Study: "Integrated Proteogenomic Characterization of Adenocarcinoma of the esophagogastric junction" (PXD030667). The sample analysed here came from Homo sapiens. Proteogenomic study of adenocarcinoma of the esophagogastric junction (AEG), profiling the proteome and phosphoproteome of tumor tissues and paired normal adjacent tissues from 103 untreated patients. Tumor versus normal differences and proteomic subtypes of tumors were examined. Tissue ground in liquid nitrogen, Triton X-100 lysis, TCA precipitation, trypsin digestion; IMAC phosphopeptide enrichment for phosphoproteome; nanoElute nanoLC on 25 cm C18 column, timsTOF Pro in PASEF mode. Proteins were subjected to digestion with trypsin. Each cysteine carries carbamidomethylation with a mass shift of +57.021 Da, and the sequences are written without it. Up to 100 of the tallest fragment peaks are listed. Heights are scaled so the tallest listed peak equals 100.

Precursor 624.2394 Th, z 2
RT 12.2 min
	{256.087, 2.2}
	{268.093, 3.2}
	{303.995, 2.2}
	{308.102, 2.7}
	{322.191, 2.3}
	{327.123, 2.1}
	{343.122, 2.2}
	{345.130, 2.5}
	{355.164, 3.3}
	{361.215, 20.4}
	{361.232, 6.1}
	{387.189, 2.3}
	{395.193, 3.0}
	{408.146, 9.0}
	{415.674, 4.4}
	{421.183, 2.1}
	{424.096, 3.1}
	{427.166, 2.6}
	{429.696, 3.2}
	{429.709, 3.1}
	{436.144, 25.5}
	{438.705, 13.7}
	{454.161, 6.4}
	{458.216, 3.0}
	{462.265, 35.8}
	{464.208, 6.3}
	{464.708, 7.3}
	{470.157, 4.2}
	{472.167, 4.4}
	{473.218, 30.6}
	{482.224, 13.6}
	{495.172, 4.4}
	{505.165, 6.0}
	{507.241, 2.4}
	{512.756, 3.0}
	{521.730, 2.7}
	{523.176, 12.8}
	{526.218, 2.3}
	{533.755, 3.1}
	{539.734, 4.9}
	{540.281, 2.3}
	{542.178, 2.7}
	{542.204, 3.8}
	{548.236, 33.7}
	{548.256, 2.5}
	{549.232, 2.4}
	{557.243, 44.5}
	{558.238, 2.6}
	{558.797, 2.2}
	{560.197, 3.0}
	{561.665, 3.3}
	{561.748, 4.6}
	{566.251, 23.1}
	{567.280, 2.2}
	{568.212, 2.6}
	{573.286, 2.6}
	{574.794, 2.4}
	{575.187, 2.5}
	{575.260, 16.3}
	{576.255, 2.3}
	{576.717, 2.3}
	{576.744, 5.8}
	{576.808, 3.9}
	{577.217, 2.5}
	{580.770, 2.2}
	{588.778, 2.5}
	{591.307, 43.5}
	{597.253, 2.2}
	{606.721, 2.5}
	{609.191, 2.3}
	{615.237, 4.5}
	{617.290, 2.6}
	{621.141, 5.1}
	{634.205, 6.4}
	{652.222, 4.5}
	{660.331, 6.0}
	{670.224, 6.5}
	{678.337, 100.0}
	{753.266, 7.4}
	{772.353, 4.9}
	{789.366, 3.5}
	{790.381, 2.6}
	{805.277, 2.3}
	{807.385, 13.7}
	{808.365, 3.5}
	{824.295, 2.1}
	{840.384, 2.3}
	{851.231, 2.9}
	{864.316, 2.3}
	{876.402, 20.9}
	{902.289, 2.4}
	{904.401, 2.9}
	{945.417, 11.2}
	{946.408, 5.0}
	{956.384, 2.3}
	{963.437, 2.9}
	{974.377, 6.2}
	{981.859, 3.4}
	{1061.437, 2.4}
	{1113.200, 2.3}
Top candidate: EGSS(+79.97)ESETSVR
Estimated probability: 99%
Calculated mass: 1246.4715 Da
Bonds covered: 6 of 10
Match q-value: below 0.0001
Source protein: Cingulin (CGN, Q9P2M7)
Position in protein: 324-334
Protein's organism: Homo sapiens
Neutral mass: 1246.464 Da
Stretches of unproven order: E1-S3, S9-R11
Explained peaks:
  343.12 b4-H3PO4
  361.22 y3
  438.71 y8-H3PO4^2
  462.27 y4
  472.17 b5-H3PO4
  482.22 y9-H3PO4^2
  591.31 y5
  615.24 precursor-H2O^2
  660.33 y6-H2O
  678.34 y6
  789.37 y7-H2O
  807.39 y7
  876.40 y8-H3PO4
  963.44 y9-H3PO4
  974.38 y8